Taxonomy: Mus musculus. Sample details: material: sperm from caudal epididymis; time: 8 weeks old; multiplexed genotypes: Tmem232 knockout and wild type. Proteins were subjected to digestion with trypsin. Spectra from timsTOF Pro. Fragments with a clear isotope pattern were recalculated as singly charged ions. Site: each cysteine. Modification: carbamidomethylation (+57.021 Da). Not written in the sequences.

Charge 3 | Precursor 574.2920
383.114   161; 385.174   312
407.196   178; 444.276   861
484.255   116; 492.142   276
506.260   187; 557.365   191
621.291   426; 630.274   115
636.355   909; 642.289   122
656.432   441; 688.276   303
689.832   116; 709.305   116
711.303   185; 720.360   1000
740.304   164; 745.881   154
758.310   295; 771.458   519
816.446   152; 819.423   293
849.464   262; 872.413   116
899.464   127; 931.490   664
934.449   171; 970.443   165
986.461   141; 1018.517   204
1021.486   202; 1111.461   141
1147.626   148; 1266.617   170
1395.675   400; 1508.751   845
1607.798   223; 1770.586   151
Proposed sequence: CHLYNALNVPLHNR
Confidence in the match: highly likely
Other possibilities: n/a
Modified residues: only the fixed ones
Formula: C75H117N25O20S
Calculated mass: 1719.8627 Da
Bond coverage: 5 of 13
Protein match: Protein phosphatase 1 regulatory subunit 21 (Ppp1r21, Q3TDD9)
Position in protein: 233-246
Order taken from the database: C1-Y4, A6-L7, P10-R14
Labelled peaks: y5+ at 636.36, b5+ at 688.28, y7+ at 849.46, b7+ at 872.41, b8+ at 986.46, y10+ at 1147.63